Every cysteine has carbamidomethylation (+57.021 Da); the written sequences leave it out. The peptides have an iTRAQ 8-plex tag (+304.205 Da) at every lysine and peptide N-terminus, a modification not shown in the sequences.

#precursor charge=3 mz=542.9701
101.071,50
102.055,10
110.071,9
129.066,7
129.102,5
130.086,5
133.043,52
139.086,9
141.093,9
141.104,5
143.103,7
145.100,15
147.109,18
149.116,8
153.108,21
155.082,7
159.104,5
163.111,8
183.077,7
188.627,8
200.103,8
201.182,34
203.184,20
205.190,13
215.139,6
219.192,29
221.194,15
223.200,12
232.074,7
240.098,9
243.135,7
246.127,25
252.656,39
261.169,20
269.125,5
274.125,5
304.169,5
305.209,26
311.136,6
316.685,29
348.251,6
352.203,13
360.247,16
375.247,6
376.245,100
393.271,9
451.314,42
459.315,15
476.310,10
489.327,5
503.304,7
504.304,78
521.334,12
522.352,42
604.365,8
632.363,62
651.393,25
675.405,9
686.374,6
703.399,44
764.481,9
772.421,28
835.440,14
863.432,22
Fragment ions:
101.071,immonium Q
102.055,immonium E
133.043,immonium C(cam)
305.209,tag ion
348.251,a1
376.245,b1
451.314,y1
476.310,a2
504.304,b2
522.352,y2
604.365,a3
632.363,b3
651.393,y3
675.405,a4
686.374,b4-NH3
703.399,b4
764.481,y4
863.432,b5
Top hit: AQQACIEAK
Probability correct: 0.99
Mods: only the fixed ones; Elemental formula: C55[13C]14H119N19[15N]2O21S; Mass error: -8.3 ppm; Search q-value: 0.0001; Protein: E3 ubiquitin-protein ligase CHIP (STUB1, A0A452E6Z8); Position in protein: 195-203; Taxon: Capra hircus; Order not fixed by the main ion series: none

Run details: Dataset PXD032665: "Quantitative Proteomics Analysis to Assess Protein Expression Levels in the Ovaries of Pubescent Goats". Organism of origin: Capra hircus. Experimental condition: strain: Anhui white goat; material: ovary; itraq mix: prepubertal and pubertal ovaries. The proteins were cleaved with trypsin. MS/MS acquired on Q Exactive HF.